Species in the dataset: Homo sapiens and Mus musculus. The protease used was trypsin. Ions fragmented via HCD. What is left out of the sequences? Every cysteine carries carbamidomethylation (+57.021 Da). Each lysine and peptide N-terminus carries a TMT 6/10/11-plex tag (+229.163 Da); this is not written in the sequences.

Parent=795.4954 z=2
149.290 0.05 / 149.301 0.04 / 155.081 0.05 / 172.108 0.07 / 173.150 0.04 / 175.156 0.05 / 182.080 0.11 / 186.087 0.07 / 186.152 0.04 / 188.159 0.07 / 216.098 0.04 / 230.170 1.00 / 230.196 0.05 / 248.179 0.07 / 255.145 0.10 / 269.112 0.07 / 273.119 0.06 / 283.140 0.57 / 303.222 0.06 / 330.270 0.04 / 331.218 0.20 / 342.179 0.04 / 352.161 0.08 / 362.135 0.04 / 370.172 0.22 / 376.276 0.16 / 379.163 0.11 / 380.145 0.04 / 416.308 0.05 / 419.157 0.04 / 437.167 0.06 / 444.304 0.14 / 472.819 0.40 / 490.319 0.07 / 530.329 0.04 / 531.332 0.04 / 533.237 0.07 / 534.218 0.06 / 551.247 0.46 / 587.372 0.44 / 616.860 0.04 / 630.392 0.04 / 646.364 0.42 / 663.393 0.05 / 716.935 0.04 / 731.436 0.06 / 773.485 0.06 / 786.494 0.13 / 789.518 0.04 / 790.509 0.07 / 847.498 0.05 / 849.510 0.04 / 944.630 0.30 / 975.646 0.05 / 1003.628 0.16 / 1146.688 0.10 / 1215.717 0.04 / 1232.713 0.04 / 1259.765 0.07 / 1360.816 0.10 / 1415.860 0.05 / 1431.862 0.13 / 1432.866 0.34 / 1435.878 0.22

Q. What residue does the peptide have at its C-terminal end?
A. K, lysine.

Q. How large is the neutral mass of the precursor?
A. The m/z less the proton mass (1.00728), all multiplied by 2, is 1588.976 Da.

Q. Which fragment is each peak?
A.
intact tag: 230.170
a1: 303.222
b1: 331.218
y1: 376.276
a2: 416.308
b2: 444.304
y4(2+): 472.819
y2: 490.319
y5(2+): 530.329
b3: 531.332
y3: 587.372
y7(2+): 630.392
b4: 646.364
parent-18(2+): 786.494
y4: 944.630
b5: 1003.628
y6: 1146.688
y7: 1259.765

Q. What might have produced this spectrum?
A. TISDKPNK
Est. probability: 99%

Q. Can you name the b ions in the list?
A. b1, b2, b3, b4 and b5.